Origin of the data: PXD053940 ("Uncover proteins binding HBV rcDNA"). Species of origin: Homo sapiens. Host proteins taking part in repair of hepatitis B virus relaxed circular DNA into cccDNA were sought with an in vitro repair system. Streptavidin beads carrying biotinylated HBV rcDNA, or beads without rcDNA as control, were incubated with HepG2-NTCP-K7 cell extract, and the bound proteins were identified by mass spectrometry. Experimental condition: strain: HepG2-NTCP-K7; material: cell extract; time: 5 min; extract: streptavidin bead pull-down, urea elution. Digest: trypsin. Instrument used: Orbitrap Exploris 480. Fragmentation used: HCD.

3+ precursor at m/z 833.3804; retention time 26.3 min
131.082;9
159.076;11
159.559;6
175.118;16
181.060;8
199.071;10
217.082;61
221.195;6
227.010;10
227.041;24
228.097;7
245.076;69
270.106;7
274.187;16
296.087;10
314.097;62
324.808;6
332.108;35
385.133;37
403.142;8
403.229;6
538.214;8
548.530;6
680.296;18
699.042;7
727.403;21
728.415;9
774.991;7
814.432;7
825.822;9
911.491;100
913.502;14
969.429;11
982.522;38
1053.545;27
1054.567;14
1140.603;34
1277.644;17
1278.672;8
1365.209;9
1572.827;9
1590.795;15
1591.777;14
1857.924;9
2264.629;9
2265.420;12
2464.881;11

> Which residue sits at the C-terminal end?
Arginine, R.

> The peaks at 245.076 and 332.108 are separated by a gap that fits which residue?
The gap amounts to 87.032; the matching residue is serine (S) at residue mass 87.032.

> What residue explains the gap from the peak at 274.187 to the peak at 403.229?
The difference is 129.042, which corresponds to glutamate (E), residue mass 129.043.

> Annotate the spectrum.
175.118	y1 +R
274.187	y2 +V
403.229	y3 +E
727.403	y6 +PQV
814.432	y7 +S
911.491	y8 +P
982.522	y9 +A
1140.603	y11 +SA
1277.644	y12 +H
1590.795	y15 +PSE
245.076	b2 +DE
332.108	b3 +S
403.142	b4 +A
314.097	b3-H2O
385.133	b4-H2O
217.082	a2
131.082	internal SA-CO
159.076	internal SA

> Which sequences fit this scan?
DESASETSTPSEHSAAPSPQVEVR
Certainty: very high, 99%

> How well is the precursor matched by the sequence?
theoretical_mz=833.3808; error=-0.4 ppm.